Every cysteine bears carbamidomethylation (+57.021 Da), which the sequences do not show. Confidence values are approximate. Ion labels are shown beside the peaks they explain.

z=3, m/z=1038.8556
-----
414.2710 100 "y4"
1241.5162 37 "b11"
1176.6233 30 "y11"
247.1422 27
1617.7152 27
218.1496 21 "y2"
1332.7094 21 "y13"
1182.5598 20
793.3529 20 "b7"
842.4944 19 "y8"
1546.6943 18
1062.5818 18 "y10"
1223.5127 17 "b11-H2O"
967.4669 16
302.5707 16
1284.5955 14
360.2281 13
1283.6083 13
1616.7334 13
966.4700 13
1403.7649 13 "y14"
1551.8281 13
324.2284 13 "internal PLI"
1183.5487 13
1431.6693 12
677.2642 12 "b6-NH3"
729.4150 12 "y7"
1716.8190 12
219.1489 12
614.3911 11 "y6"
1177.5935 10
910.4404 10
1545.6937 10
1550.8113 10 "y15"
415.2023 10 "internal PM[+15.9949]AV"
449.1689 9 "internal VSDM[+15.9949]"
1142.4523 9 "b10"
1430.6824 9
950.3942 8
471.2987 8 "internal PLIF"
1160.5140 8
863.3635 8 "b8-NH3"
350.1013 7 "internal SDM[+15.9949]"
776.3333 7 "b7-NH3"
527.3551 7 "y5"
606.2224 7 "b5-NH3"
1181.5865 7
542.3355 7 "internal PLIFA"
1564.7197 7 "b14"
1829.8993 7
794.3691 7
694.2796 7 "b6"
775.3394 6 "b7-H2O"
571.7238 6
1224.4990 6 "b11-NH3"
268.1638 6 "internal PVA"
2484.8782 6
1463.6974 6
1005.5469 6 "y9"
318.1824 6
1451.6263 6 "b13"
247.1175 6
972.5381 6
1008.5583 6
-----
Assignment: QYSPM[+15.9949]AVSDM[+15.9949]VPLIFAGVNGYLDSIPVAK
Probability correct: 0.99
Alternatives: none
Chemical formula: C141H220N32O43S2
Mass error: -0.1 ppm
Share of listed intensity explained: 56%
Precursor neutral mass: 3113.545 Da

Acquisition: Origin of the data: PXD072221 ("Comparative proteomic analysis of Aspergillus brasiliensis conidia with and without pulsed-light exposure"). Organism of origin: Aspergillus brasiliensis CBS 101740. Conditions of this sample: strain: CBS 101740; material: conidia; treatment: pulsed light; dose: 1.24 J/cm2. Proteins were digested with trypsin. For these measurements the instrument was Q Exactive HF.